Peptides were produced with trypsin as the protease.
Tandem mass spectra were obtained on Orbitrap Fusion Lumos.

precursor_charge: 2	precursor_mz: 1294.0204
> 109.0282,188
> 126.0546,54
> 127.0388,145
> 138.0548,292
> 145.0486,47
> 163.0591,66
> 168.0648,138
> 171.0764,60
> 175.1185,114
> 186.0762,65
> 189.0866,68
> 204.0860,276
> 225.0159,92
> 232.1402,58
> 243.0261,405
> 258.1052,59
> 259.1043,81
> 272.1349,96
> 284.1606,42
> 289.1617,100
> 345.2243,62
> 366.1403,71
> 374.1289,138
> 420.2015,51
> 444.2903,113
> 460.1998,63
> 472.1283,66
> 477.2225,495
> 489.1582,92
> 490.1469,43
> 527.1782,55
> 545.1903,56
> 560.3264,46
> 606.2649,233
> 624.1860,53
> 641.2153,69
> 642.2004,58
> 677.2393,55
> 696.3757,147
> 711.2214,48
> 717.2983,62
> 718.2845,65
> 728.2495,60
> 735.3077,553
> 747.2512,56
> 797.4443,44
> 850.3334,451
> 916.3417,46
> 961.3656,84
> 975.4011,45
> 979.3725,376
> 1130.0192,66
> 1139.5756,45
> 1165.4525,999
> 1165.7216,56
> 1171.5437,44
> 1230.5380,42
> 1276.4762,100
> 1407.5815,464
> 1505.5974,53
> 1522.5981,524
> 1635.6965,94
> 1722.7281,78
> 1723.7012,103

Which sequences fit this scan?
1) STSGNDDSTSLDLEWEDEEGMNR (99%)

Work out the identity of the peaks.
* 175.12 = y1
* 289.16 = y2
* 420.20 = y3
* 477.22 = y4
* 606.26 = y5
* 735.31 = y6
* 850.33 = y7
* 979.37 = y8
* 1165.45 = y9
* 1407.58 = y11
* 1522.60 = y12
* 1635.70 = y13
* 1722.73 = y14
* 189.09 = b2
* 677.24 = b7
* 272.13 = y2-NH3
* 460.20 = y4-NH3
* 717.30 = y6-H2O
* 718.28 = y6-NH3
* 961.37 = y8-H2O
* 1276.48 = y10-H2O
* 171.08 = b2-H2O
* 258.11 = b3-H2O
* 259.10 = SGN internal
* 374.13 = SGND internal

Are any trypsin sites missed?
None present.

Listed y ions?
y1, y2, y3, y4, y5, y6, y7, y8, y9, y11, y12, y13 and y14.

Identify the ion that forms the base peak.
m/z 1165.4525 is labelled y9, which refers to the last 9 residues (WEDEEGMNR), charge 1+.